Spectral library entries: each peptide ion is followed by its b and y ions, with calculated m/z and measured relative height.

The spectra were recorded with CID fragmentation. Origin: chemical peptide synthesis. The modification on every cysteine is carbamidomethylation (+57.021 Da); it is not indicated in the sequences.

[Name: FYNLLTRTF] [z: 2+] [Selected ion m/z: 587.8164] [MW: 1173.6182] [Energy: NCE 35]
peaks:
166.0863,0.016 = y1
267.1339,0.310 = y2
311.1390,0.212 = b2
319.1870,0.001 = y5++
423.2350,0.406 = y3
425.1819,0.356 = b3
432.7505,0.033 = y7++
454.7531,0.087 = b7++
505.2769,0.311 = b8++
514.2822,0.043 = y8++
524.2827,1.000 = y4
538.2660,0.365 = b4
637.3668,0.965 = y5
651.3501,0.350 = b5
750.4509,0.283 = y6
752.3978,0.123 = b6
864.4938,0.681 = y7
908.4988,0.607 = b7
1009.5466,0.215 = b8
1027.5571,0.024 = y8
$$$$

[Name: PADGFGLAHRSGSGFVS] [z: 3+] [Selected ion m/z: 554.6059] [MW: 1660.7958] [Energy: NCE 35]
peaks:
169.0972,0.003 = b2
205.1183,0.014 = y2
284.1241,0.007 = b3
341.1456,0.002 = b4
352.1867,0.001 = y3
409.2082,0.002 = y4
433.7114,0.011 = b9++
467.2305,0.013 = y9++
488.2140,0.011 = b5
496.2402,0.004 = y5
502.7491,0.006 = y10++
511.7620,0.019 = b10++
545.2354,0.015 = b6
559.2911,0.001 = y11++
583.7887,0.005 = b12++
587.8018,0.009 = y12++
627.3047,0.010 = b13++
640.2937,0.008 = y7
655.8154,0.053 = b14++
658.3195,0.006 = b7
661.3360,0.002 = y13++
689.8467,0.024 = y14++
729.3497,1.000 = b15++
729.3566,1.000 = b8
747.3602,0.146 = y15++
778.8839,0.488 = b16++
782.8788,0.071 = y16++
796.3948,0.007 = y8
866.4155,0.004 = b9
933.4537,0.007 = y9
1004.4908,0.003 = y10
1022.5167,0.002 = b10
1117.5748,0.001 = y11
1166.5702,0.001 = b12
1174.5963,0.001 = y12
1310.6237,0.001 = b14
1321.6648,0.001 = y13
$$$$

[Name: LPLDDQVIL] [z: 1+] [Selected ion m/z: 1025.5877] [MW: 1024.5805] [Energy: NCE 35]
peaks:
324.2282,0.008 = b3
344.2544,0.009 = y3
439.2551,0.103 = b4
472.3130,0.035 = y4
554.2820,0.167 = b5
587.3399,0.012 = y5
682.3406,0.180 = b6
702.3668,0.012 = y6
781.4091,1.000 = b7
815.4509,0.022 = y7
894.4931,0.817 = b8
912.5037,0.134 = y8
$$$$

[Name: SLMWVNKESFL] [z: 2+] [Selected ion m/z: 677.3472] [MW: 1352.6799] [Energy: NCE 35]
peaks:
201.1234,0.027 = b2
279.1703,0.243 = y2
312.1736,0.014 = y5++
332.1638,0.091 = b3
366.2024,0.069 = y3
369.1951,0.028 = y6++
430.2284,0.019 = b7++
494.7497,0.025 = b8++
495.2449,0.160 = y4
511.7689,0.032 = y8++
518.2432,0.435 = b4
538.2657,0.240 = b9++
577.2892,0.439 = y9++
611.7999,1.000 = b10++
617.3116,0.254 = b5
623.3399,0.099 = y5
731.3545,0.086 = b6
737.3828,0.403 = y6
836.4512,0.392 = y7
859.4495,0.193 = b7
988.4921,0.240 = b8
1022.5306,0.316 = y8
1075.5240,0.536 = b9
1153.5710,0.106 = y9
1222.5925,0.129 = b10
$$$$

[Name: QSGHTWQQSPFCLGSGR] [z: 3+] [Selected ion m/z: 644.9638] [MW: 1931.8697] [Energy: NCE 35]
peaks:
216.0979,0.007 = b2
232.1404,0.026 = y2
245.1426,0.023 = y5++
256.1166,0.009 = b5++
273.1194,0.005 = b3
319.1725,0.049 = y3
325.1580,0.030 = y6++
349.1562,0.030 = b6++
376.1939,0.359 = y4
398.6922,0.009 = y7++
410.1783,0.015 = b4
413.1855,0.058 = b7++
447.2185,0.919 = y8++
477.2148,0.138 = b8++
489.2780,0.268 = y5
490.7346,0.170 = y9++
511.2259,0.027 = b5
520.7308,0.481 = b9++
554.7639,0.079 = y10++
569.2573,0.048 = b10++
618.7932,0.115 = y11++
649.3086,0.056 = y6
697.3052,0.057 = b6
711.8328,0.057 = y12++
722.8068,0.121 = b12++
762.3566,0.053 = y13++
779.3488,0.189 = b13++
796.3770,0.131 = y7
807.8596,0.102 = b14++
825.3638,0.084 = b7
851.3755,0.023 = b15++
859.3968,0.065 = y15++
879.8863,0.013 = b16++
893.4298,1.000 = y8
902.9128,0.021 = y16++
953.4224,0.071 = b8
980.4619,0.240 = y9
1040.4545,0.180 = b9
1108.5204,0.048 = y10
1236.5790,0.007 = y11
1284.5756,0.020 = b11
$$$$

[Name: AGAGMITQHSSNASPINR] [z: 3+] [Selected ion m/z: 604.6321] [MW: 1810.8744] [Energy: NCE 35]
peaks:
175.1190,0.013 = y1
200.1030,0.016 = b3
250.1530,0.076 = y4++
257.1244,0.025 = b4
289.1619,0.025 = y2
293.6690,0.035 = y5++
329.1876,0.007 = y6++
386.2090,0.023 = y7++
388.1649,0.159 = b5
402.2459,0.030 = y3
429.7250,0.017 = y8++
434.2107,0.022 = b9++
473.2411,0.083 = y9++
477.7267,0.014 = b10++
499.2987,0.680 = y4
501.2490,0.193 = b6
521.2427,0.091 = b11++
541.7705,0.123 = y10++
578.2642,0.216 = b12++
586.3307,0.644 = y5
613.7828,0.161 = b13++
656.3237,0.788 = y12++
657.2988,0.539 = b14++
657.3679,0.539 = y6
705.8251,0.019 = b15++
712.8657,1.000 = y13++
730.3552,0.050 = b8
762.3672,0.017 = b16++
771.4108,0.149 = y7
778.3859,0.291 = y14++
806.8967,0.480 = y15++
819.3887,0.028 = b17++
842.4152,0.152 = y16++
858.4428,0.028 = y8
867.4141,0.032 = b9
870.9260,0.062 = y17++
945.4749,0.026 = y9
954.4462,0.014 = b10
1041.4781,0.019 = b11
1082.5337,0.009 = y10
1155.5211,0.008 = b12
1210.5923,0.003 = y11
1226.5582,0.012 = b13
1313.5903,0.013 = b14
$$$$

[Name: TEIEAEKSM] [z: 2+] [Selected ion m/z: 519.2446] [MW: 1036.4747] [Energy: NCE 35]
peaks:
150.0583,0.032 = y1
231.0975,0.604 = b2
237.0903,0.151 = y2
283.1361,0.002 = y5++
344.1816,0.196 = b3
365.1853,0.171 = y3
401.2031,0.008 = b7++
404.1995,0.224 = y7++
444.7191,0.088 = b8++
468.7208,0.016 = y8++
473.2242,0.153 = b4
494.2279,0.171 = y4
544.2613,0.073 = b5
565.2650,0.336 = y5
673.3039,0.172 = b6
694.3076,0.573 = y6
801.3989,0.195 = b7
807.3917,1.000 = y7
888.4309,0.249 = b8
936.4343,0.006 = y8
$$$$

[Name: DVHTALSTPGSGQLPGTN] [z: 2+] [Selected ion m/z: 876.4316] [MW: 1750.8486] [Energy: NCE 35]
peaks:
291.1299,0.004 = y3
352.1616,0.008 = b3
388.1827,0.466 = y4
453.2092,0.011 = b4
490.2458,0.001 = b10++
501.2667,0.078 = y5
524.2463,0.039 = b5
533.7618,0.001 = b11++
562.2725,0.001 = b12++
626.3018,0.002 = b13++
629.3253,0.005 = y6
637.3304,0.161 = b6
682.8439,0.012 = b14++
686.3468,0.019 = y7
724.3624,0.089 = b7
731.3702,0.016 = b15++
759.8810,0.015 = b16++
769.3839,0.010 = y16++
773.3788,0.012 = y8
810.4048,0.166 = b17++
818.9181,0.016 = y17++
825.4101,0.124 = b8
830.4003,0.014 = y9
922.4629,0.003 = b9
927.4531,0.542 = y10
979.4843,0.017 = b10
1028.5007,0.118 = y11
1066.5164,0.039 = b11
1115.5327,0.081 = y12
1123.5378,0.013 = b12
1228.6168,0.022 = y13
1251.5964,0.119 = b13
1299.6539,0.005 = y14
1364.6804,1.000 = b14
1400.7015,0.004 = y15
1461.7333,0.002 = b15
1518.7546,0.009 = b16
1537.7605,0.001 = y16
1619.8024,0.001 = b17
$$$$

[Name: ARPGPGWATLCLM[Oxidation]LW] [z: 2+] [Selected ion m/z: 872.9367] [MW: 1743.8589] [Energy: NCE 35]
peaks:
318.1812,0.025 = y2
325.1983,0.002 = b3
382.2197,0.005 = b4
397.2088,0.002 = b8++
465.2166,0.027 = y3
479.2725,0.006 = b5
504.2747,0.004 = b10++
536.2939,0.011 = b6
578.3007,0.023 = y4
640.8320,0.026 = b12++
714.3497,0.408 = b13++
722.3733,0.073 = b7
770.8918,1.000 = b14++
793.4104,0.105 = b8
837.4182,0.020 = y14++
851.4154,0.050 = y6
894.4581,0.036 = b9
952.4631,0.041 = y7
1007.5421,0.173 = b10
1023.5002,0.028 = y8
1167.5728,0.074 = b11
1209.5795,0.022 = y9
1266.6010,0.001 = y10
1280.6569,0.111 = b12
1363.6537,0.019 = y11
1420.6752,0.002 = y12
1427.6923,0.078 = b13
1517.7279,0.266 = y13
1540.7762,0.005 = b14
$$$$

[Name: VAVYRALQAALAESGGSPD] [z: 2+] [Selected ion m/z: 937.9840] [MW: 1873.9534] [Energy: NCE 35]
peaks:
270.1812,0.002 = b3
318.1296,0.029 = y3
375.1510,0.010 = y4
432.1725,0.042 = y5
433.2445,0.006 = b4
486.7849,0.006 = b9++
519.2045,0.269 = y6
522.3035,0.015 = b10++
578.8455,0.031 = b11++
589.3456,0.058 = b5
614.3641,0.024 = b12++
648.2471,0.246 = y7
660.3828,0.033 = b6
678.8853,0.068 = b13++
719.2842,0.383 = y8
722.4014,0.054 = b14++
750.9121,0.016 = b15++
773.4669,0.232 = b7
779.4229,0.068 = b16++
803.3970,0.043 = y16++
822.9388,0.395 = b17++
832.3683,0.298 = y9
852.9312,0.021 = y17++
871.4652,0.025 = b18++
888.4498,0.003 = y18++
901.5254,0.389 = b8
903.4054,0.195 = y10
972.5625,0.317 = b9
974.4425,0.173 = y11
1043.5996,0.571 = b10
1102.5011,0.114 = y12
1156.6837,1.000 = b11
1215.5852,0.019 = y13
1227.7208,0.646 = b12
1286.6223,0.023 = y14
1356.7634,0.685 = b13
1442.7234,0.013 = y15
1443.7954,0.134 = b14
1500.8169,0.052 = b15
1557.8384,0.068 = b16
1605.7867,0.005 = y16
1644.8704,0.422 = b17
$$$$